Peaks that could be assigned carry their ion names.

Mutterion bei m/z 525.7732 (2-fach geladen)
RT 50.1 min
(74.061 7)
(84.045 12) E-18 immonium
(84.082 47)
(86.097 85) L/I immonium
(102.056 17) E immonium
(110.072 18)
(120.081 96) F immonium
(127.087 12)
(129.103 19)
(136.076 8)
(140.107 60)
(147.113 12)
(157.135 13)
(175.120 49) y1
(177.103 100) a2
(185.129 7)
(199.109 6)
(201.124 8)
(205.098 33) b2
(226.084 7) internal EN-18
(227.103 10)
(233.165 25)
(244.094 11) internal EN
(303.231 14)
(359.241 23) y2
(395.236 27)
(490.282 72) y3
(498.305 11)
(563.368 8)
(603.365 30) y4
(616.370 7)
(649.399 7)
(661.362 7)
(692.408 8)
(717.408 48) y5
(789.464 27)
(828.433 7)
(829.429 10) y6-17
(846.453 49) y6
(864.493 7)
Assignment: GFENIMK[Propionyl]R, probability 0.90
Mods: propionylation on K7; Formula: C46H75N13O13S; From protein: Transmembrane protein 214 (TMEM214, Q6NUQ4); Residues: 63-70

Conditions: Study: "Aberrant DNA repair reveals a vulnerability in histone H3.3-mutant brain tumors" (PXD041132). Sampled organism(s): Homo sapiens. Experimental condition: strain: U2OS; material: cells (histone gel bands from total extract). For digestion, trypsin was used. The spectra come from Q Exactive HF, and fragmentation was by HCD.